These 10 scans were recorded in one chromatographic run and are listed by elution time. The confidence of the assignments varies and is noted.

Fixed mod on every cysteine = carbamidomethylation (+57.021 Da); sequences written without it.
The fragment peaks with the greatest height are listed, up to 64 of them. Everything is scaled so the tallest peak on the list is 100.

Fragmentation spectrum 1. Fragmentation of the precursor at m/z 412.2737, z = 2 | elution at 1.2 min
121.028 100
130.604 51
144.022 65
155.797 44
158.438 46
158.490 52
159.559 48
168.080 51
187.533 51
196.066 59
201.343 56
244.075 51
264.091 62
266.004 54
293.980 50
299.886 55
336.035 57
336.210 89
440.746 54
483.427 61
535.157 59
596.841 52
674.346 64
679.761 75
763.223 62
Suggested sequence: not identified

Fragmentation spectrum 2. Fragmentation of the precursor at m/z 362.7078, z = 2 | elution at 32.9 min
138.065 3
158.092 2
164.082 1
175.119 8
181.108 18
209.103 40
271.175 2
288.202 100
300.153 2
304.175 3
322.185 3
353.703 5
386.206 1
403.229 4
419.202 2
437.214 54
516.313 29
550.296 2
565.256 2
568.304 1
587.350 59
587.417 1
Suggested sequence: unidentified

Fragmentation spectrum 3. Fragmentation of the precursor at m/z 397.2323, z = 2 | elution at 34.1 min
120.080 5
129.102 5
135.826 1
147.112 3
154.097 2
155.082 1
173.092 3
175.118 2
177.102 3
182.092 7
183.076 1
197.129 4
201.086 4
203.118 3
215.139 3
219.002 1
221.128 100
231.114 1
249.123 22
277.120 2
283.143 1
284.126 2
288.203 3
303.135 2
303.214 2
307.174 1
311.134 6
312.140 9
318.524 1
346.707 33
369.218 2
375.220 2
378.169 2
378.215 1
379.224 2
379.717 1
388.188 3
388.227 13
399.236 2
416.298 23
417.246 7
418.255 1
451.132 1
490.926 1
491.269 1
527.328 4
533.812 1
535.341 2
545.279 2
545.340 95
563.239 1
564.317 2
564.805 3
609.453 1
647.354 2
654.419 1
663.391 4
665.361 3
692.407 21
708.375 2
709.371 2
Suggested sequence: no confident match

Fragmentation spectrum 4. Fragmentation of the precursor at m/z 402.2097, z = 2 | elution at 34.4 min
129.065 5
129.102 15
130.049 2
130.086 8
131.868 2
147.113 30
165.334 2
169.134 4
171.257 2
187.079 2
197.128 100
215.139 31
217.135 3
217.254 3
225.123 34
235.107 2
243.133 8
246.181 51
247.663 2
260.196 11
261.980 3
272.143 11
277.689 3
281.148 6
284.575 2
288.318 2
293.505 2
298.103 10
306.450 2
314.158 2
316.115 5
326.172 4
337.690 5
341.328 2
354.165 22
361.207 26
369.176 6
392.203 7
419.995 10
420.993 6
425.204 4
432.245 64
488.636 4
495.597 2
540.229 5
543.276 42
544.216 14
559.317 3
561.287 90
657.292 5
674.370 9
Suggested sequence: ELEADVK [0.98]
Fragment annotation:
129.102  y1-H2O
130.086  y1-NH3
147.113  y1
215.139  a2
225.123  b2-H2O
243.133  b2
246.181  y2
272.143  y5-H2O 2+
281.148  y5 2+
298.103  int(EAD-H2O)
316.115  int(EAD)
337.690  y6 2+
354.165  b3-H2O
361.207  y3
425.204  b4-H2O
432.245  y4
540.229  b5-H2O
543.276  y5-H2O
561.287  y5
674.370  y6

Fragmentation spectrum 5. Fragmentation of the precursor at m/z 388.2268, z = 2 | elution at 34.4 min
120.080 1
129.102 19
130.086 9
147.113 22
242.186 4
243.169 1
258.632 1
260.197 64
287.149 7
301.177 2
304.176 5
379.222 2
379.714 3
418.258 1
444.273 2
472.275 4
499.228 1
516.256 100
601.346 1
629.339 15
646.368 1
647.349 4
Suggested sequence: unknown

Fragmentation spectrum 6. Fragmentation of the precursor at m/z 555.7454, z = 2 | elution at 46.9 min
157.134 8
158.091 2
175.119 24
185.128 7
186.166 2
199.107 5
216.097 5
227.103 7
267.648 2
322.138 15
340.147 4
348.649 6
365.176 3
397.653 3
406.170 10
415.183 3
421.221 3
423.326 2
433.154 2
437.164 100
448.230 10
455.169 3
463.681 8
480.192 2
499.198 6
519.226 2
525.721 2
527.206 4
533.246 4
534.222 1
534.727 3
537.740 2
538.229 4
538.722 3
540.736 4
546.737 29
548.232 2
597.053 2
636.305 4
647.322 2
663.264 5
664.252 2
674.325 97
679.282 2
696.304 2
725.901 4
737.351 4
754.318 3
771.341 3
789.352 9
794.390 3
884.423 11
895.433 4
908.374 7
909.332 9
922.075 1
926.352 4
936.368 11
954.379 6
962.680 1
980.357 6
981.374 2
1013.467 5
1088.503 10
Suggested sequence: unassigned

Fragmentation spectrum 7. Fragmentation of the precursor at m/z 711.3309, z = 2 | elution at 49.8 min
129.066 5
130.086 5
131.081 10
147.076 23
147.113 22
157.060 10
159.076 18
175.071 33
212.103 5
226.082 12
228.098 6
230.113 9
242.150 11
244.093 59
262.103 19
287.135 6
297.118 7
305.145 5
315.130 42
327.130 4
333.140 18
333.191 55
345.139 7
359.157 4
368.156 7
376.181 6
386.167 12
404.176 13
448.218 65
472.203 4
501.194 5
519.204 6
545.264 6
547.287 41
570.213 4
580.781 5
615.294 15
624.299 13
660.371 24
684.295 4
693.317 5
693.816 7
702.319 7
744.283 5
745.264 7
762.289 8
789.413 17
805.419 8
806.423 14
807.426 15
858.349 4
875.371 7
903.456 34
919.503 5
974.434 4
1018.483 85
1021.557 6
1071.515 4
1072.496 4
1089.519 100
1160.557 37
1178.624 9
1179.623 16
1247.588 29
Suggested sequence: unassigned

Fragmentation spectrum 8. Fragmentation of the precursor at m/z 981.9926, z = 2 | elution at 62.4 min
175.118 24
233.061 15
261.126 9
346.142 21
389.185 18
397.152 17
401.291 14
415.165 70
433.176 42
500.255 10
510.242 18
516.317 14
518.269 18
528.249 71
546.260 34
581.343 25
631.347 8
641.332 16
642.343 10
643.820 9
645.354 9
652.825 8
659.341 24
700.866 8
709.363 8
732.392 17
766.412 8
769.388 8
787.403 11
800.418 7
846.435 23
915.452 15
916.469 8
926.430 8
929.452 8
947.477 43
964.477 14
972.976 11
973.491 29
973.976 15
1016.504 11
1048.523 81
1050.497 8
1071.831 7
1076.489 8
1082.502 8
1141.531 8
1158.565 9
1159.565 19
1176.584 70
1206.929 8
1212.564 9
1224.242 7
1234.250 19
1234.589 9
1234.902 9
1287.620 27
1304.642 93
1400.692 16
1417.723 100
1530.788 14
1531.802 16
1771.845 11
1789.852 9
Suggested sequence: none found

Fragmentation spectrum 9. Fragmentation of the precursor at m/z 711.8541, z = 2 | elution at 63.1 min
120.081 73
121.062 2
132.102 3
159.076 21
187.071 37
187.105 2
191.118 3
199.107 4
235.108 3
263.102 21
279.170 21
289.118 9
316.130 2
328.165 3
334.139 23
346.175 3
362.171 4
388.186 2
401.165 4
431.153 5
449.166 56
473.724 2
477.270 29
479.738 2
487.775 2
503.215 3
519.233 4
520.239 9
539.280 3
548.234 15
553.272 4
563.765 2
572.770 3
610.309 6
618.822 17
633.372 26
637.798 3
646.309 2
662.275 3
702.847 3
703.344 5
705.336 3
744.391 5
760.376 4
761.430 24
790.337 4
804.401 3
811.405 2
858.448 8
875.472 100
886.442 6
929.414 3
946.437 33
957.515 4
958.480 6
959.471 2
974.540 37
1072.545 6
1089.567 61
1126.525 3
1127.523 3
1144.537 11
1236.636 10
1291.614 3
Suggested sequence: ADFDEDISKRAR [0.30] / other [0.70]
Fragment annotation:
120.081  imm(F)
159.076  a2
187.071  b2
235.108  int(DF-CO)
263.102  int(DF)
316.130  b3-H2O
334.139  b3
431.153  b4-H2O
449.166  b4
487.775  y8 2+
610.309  y10-NH3 2+
618.822  y10 2+
702.847  precursor-H2O 2+
703.344  precursor-NH3 2+
957.515  y8-NH3
974.540  y8
1072.545  y9-NH3
1089.567  y9
1236.636  y10

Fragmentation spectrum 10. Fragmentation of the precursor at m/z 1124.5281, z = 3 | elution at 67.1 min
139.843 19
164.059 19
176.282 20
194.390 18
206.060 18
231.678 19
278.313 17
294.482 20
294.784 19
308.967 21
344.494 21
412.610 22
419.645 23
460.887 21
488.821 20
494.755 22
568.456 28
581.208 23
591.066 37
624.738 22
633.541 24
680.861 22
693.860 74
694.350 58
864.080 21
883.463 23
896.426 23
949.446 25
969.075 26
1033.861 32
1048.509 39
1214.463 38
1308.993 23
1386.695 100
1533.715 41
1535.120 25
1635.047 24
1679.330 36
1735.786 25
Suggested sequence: TGATTYVNGNDESLNVSDFPQIVEQEELSSK [0.60] / other [0.40]
Fragment annotation:
693.860  y12 2+
694.350  b7
949.446  y8
1048.509  y9
1386.695  y12

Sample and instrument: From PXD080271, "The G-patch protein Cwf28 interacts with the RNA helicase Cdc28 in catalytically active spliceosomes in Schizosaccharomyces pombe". The biological source of the sample is Schizosaccharomyces pombe. The sample: strain: h- cwf28-TAP::KanMX4; genotype: Cwf28 C-terminally TAP-tagged; material: tandem affinity purification eluate from cells; treatment: bait: Cwf28-TAP; medium: YE + 5S, 32 °C; extract: tandem affinity purification, tryptic digest. Enzyme used for proteolysis: trypsin. MS2 spectra: HCD, acquired on LTQ Orbitrap Elite.